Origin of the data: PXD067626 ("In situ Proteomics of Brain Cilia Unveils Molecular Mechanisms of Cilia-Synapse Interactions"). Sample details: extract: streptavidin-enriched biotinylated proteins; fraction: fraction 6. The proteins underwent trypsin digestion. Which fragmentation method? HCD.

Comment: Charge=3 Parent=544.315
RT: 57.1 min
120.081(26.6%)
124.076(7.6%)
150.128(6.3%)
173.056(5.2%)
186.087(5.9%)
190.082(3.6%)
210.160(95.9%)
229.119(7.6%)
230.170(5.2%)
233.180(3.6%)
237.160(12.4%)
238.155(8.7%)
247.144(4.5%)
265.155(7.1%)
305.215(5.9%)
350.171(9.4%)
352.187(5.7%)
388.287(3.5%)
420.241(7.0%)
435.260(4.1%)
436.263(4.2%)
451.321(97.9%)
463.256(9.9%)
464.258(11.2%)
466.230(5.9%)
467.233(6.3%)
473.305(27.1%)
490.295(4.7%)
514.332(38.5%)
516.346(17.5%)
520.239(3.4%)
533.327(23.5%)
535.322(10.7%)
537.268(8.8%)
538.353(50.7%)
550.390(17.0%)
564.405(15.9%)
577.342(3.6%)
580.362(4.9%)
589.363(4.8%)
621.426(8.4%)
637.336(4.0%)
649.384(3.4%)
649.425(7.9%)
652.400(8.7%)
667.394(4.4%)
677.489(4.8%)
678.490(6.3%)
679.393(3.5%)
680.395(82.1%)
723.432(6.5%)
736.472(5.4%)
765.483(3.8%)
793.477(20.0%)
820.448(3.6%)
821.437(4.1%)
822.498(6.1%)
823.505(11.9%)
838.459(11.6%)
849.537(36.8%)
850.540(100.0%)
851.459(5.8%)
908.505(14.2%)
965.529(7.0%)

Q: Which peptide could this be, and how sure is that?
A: (tmtpro)-DLFIDGQSK(tmtpro) (high)

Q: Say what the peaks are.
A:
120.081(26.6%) imm. F
124.076(7.6%) n/a
150.128(6.3%) n/a
173.056(5.2%) n/a
186.087(5.9%) n/a
190.082(3.6%) n/a
210.160(95.9%) n/a
229.119(7.6%) n/a
230.170(5.2%) n/a
233.180(3.6%) n/a
237.160(12.4%) n/a
238.155(8.7%) n/a
247.144(4.5%) n/a
265.155(7.1%) n/a
305.215(5.9%) intact tag
350.171(9.4%) n/a
352.187(5.7%) n/a
388.287(3.5%) n/a
420.241(7.0%) b(1)
435.260(4.1%) n/a
436.263(4.2%) n/a
451.321(97.9%) y(1)
463.256(9.9%) n/a
464.258(11.2%) n/a
466.230(5.9%) n/a
467.233(6.3%) n/a
473.305(27.1%) n/a
490.295(4.7%) n/a
514.332(38.5%) n/a
516.346(17.5%) n/a
520.239(3.4%) n/a
533.327(23.5%) b(2)
535.322(10.7%) n/a
537.268(8.8%) n/a
538.353(50.7%) y(2)
550.390(17.0%) n/a
564.405(15.9%) n/a
577.342(3.6%) n/a
580.362(4.9%) n/a
589.363(4.8%) n/a
621.426(8.4%) n/a
637.336(4.0%) n/a
649.384(3.4%) y(3)-NH3
649.425(7.9%) n/a
652.400(8.7%) a(3)
667.394(4.4%) n/a
677.489(4.8%) n/a
678.490(6.3%) n/a
679.393(3.5%) n/a
680.395(82.1%) b(3)
723.432(6.5%) y(4)
736.472(5.4%) n/a
765.483(3.8%) a(4)
793.477(20.0%) b(4)
820.448(3.6%) y(5)-H2O
821.437(4.1%) y(5)-NH3
822.498(6.1%) n/a
823.505(11.9%) n/a
838.459(11.6%) y(5)
849.537(36.8%) n/a
850.540(100.0%) n/a
851.459(5.8%) n/a
908.505(14.2%) b(5)
965.529(7.0%) b(6)

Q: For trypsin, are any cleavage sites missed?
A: None.

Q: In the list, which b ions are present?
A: b1, b2, b3, b4, b5 and b6.

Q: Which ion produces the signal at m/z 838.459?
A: The peak at m/z 838.459 comes from y(5), that is, the last 5 residues (DGQSK), charge 1+.